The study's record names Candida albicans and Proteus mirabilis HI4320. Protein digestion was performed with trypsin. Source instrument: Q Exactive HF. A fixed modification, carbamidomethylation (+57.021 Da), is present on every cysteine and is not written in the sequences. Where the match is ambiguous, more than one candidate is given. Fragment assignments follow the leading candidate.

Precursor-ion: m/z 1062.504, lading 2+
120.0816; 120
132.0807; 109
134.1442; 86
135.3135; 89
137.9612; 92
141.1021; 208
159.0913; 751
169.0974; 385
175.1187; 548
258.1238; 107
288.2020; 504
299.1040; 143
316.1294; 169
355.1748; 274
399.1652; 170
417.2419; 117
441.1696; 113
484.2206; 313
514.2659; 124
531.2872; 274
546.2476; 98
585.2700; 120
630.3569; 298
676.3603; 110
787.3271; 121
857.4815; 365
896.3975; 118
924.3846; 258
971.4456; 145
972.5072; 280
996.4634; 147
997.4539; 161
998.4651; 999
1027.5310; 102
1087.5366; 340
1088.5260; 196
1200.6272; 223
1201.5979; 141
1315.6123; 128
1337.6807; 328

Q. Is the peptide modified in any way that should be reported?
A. No, there is none to report.

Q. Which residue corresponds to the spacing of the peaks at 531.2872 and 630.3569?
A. For a gap of 99.0697, the match is valine (V), with residue mass 99.0684.

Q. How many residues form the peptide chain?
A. 18 residues in total.

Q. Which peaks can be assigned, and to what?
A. 141.1021 = a2, 159.0913 = immonium W, 169.0974 = b2, 175.1187 = y1, 258.1238 = internal-AW, 288.2020 = y2, 316.1294 = internal-WE, 355.1748 = b3, 417.2419 = y3, 441.1696 = internal-TSDH, 484.2206 = b4, 514.2659 = y4-NH3, 531.2872 = y4, 585.2700 = b5, 630.3569 = y5, 787.3271 = b7, 857.4815 = y7, 924.3846 = b8, 972.5072 = y8, 1087.5366 = y9, 1200.6272 = y10, 1337.6807 = y11

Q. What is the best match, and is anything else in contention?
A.
* PAWETSDHIDDQVVNELR (high)

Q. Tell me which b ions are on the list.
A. b2, b3, b4, b5, b7 and b8.